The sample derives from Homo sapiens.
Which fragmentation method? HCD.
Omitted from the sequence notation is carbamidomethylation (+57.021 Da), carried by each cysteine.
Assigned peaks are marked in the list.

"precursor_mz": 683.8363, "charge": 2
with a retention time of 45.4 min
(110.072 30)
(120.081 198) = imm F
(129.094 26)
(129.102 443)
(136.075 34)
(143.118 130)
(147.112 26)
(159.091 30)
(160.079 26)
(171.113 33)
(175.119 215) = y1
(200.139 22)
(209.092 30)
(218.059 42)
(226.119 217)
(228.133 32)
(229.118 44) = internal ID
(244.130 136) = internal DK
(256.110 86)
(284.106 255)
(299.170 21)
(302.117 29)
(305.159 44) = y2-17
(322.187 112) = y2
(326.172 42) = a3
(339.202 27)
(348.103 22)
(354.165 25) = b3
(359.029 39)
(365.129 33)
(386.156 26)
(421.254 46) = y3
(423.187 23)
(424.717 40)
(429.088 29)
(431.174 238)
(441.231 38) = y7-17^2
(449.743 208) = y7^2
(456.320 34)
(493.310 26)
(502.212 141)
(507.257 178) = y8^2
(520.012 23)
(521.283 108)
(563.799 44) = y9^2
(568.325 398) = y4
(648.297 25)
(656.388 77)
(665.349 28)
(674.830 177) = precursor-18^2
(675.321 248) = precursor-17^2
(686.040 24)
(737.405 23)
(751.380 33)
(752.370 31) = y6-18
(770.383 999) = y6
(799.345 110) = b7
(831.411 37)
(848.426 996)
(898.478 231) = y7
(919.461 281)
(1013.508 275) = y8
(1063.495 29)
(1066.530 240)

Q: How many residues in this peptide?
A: It contains 11 residues.

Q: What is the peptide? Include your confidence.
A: [-17.0265]-QEIDKSDFVFR
Probability: 99%
Not ruled out: none

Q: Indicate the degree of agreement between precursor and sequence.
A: The calculated m/z is 683.8355, so the error is +1.1 ppm.

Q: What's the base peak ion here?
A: Assignment for m/z 770.383: y6, i.e. the last 6 residues (SDFVFR), charge 1+.

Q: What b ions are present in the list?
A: b3 and b7.

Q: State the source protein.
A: Alpha-N-acetylneuraminate alpha-2,8-sialyltransferase ST8SIA3 (ST8SIA3, O43173), residues 178 to 188.